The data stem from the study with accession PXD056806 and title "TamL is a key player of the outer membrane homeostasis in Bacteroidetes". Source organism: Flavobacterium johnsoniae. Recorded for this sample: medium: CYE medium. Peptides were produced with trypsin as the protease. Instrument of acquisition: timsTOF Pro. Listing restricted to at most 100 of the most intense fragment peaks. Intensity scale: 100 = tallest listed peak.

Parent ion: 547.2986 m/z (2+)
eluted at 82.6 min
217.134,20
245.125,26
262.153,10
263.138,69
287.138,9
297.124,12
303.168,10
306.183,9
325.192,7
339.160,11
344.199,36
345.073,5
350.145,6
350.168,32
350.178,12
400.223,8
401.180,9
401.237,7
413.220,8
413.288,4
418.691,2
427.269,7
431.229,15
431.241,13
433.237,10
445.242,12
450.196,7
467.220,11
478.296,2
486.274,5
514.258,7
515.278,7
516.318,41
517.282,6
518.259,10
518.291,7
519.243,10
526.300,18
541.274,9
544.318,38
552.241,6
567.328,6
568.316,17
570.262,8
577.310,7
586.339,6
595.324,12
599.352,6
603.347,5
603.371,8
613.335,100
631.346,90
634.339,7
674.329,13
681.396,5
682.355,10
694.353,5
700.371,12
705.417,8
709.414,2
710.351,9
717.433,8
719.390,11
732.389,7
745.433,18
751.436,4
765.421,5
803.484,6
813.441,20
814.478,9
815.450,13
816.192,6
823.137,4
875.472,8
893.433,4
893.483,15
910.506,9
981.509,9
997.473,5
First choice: LSPFVSLSPF (99%)
PTMs: none; Molecular formula: C54H80N10O14; Precursor error: -2.6 ppm; Protein: DUF3570 domain-containing protein (SAMN05444388_12510, A0A1M5W928); Specificity: one end was not made by the enzyme; Residues whose order the peaks leave open: L1-S2, P3-F4, P9-F10
Peak identities: 613.34 -> b6-H2O; 631.35 -> b6; 263.14 -> y2; 516.32 -> a5; 544.32 -> b5; 344.20 -> internal-PFV; 350.17 -> y3; 813.44 -> b8-H2O; 526.30 -> b5-H2O; 893.48 -> y8; 431.23 -> internal-SPFV; 445.24 -> b4; 910.51 -> b9-H2O; 875.47 -> y8-H2O; 603.35 -> a6